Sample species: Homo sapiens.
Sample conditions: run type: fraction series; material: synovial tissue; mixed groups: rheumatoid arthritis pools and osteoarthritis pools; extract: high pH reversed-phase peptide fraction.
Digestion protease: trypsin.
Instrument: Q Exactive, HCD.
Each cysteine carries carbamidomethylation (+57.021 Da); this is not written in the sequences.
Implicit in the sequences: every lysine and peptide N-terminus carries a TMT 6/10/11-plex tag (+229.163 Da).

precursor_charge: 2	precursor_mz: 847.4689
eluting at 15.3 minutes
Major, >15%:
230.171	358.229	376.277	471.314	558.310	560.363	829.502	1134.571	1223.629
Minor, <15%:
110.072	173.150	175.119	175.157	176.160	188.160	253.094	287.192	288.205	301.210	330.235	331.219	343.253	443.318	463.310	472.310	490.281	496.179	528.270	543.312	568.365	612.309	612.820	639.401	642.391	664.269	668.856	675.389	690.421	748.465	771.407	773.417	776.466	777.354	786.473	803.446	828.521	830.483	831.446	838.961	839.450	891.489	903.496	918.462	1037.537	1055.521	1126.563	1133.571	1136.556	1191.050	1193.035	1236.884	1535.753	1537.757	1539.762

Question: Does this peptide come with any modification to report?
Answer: None.

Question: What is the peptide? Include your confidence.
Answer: {"QLPAHDQDPSK": "confident, 99%"}

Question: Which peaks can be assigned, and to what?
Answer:
- 110.072: H immonium
- 230.171: tag ion
- 253.094: int HD
- 330.235: a1+
- 358.229: b1+
- 376.277: y1+
- 443.318: a2+
- 463.310: y2+
- 471.314: b2+
- 496.179: int HDQD
- 528.270: y7++
- 560.363: y3+
- 568.365: b3+
- 612.309: y9++
- 639.401: b4+
- 664.269: int PAHDQD
- 668.856: y10++
- 675.389: y4+
- 748.465: a5+
- 776.466: b5+
- 803.446: y5+
- 838.961: parent-NH3++
- 891.489: b6+
- 918.462: y6+
- 1037.537: y7-H2O+
- 1055.521: y7+
- 1126.563: y8+
- 1134.571: b8+
- 1223.629: y9+